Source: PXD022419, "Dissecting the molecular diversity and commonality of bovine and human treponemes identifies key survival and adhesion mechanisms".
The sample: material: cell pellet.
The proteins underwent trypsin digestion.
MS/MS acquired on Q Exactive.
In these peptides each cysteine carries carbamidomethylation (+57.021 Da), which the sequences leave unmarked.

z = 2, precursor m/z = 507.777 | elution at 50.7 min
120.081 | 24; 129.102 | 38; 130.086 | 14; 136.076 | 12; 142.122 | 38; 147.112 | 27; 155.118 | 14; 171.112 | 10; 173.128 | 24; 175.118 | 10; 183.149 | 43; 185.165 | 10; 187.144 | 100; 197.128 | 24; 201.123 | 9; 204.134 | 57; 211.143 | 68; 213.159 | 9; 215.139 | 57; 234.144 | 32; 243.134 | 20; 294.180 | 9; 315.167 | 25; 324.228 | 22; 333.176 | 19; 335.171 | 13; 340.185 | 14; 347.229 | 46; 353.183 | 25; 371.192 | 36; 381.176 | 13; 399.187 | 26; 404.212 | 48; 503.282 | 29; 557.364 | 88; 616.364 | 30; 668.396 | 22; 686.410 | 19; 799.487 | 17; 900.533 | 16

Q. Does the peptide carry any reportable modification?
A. Yes, this peptide has cyclisation to pyroglutamate on the N-terminus.

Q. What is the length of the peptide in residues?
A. Number of residues: 10.

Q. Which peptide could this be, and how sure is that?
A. (-17.03)-QSSILVAEGK
Match confidence: 99%

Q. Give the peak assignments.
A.
mz,ion
129.10,y1-H2O
130.09,y1-NH3
147.11,y1
204.13,y2
315.17,y3-H2O
333.18,y3
371.19,a4
381.18,b4-H2O
399.19,b4
404.21,y4
503.28,y5
616.36,y6

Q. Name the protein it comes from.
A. Protein QmcA (HMPREF9195_01783, A0AA87TEC0, Treponema medium), residues 193 to 202.

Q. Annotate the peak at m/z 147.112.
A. What appears at m/z 147.112 is y1, namely the last residue (K), charge 1+.

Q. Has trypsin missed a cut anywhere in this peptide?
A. No, none.

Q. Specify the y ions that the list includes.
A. y1, y2, y3, y4, y5 and y6.